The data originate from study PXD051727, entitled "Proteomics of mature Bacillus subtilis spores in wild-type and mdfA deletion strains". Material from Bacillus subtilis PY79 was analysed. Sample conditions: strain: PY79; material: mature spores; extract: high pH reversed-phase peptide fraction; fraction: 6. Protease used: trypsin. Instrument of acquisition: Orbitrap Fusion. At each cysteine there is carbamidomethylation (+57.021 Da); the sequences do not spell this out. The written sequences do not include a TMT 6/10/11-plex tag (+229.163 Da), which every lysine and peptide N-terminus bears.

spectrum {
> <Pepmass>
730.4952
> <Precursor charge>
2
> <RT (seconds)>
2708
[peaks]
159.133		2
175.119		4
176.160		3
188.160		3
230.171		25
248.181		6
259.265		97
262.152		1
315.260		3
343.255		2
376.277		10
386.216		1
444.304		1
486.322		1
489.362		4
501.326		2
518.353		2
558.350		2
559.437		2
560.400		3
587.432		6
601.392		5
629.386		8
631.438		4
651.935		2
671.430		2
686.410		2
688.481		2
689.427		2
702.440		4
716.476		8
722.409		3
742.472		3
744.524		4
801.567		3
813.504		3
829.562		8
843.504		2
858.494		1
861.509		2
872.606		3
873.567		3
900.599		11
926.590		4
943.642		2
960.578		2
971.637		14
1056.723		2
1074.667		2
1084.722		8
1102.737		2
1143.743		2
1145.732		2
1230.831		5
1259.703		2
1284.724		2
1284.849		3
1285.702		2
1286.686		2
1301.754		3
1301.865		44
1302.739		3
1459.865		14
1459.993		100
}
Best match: KELAAIK
P(correct): 0.95
PTMs: only the fixed ones
Theoretical neutral mass: 1458.9742 Da
Bonds covered: 6 of 6
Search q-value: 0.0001
Protein match: AB hydrolase superfamily protein YisY (yisY, O06734)
Observed mass: 1458.976 Da
Order taken from the database: none
Annotation: 376.277 [y1+], 489.362 [y2+], 560.400 [y3+], 631.438 [y4+], 744.524 [y5+], 873.567 [y6+], 587.432 [b1+], 716.476 [b2+], 829.562 [b3+], 900.599 [b4+], 971.637 [b5+], 486.322 [b5++], 1084.722 [b6+], 559.437 [a1+], 688.481 [a2+], 801.567 [a3+], 872.606 [a4+], 943.642 [a5+], 1056.723 [a6+], 1459.993 [precursor+], 230.171 [tag ion]